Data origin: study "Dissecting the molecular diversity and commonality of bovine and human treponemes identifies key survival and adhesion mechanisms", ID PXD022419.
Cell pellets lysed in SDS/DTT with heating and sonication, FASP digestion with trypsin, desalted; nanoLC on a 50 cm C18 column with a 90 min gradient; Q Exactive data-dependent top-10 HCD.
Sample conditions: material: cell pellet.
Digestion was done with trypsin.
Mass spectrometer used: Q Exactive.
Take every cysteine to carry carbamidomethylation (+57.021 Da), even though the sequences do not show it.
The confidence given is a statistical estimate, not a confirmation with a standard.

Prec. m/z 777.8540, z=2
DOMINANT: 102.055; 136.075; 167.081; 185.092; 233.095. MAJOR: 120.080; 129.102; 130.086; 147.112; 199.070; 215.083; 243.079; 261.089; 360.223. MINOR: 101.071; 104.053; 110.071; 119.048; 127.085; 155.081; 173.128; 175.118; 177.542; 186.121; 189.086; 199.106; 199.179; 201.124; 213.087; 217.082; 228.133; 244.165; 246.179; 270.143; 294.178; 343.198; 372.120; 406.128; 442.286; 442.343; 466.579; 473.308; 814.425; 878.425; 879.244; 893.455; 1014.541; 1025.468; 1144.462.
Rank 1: EMESSIM(ox)EELNVK (confidence 99%)
Mods: oxidation on M7
Calculated monoisotopic mass: 1553.6953 Da
Error: -1.2 ppm
Intensity explained: 46%
Bonds covered: 6 of 12
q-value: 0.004
Protein: Isoleucine--tRNA ligase (ileS, A0AA87NP28)
Precursor neutral mass: 1553.693 Da
Assigned peaks:
147.112,y1 +K
246.179,y2 +V
360.223,y3 +N
473.308,y4 +L
878.425,y7 +M(ox)EE
261.089,b2 +EM
129.102,y1-H2O
130.086,y1-NH3
343.198,y3-NH3
814.425,y7-CH4SO
1014.541,y9-CH4SO
243.079,b2-H2O
372.120,b3-H2O
102.055,a1
233.095,a2
406.128,internal M(ox)EE
104.053,immonium M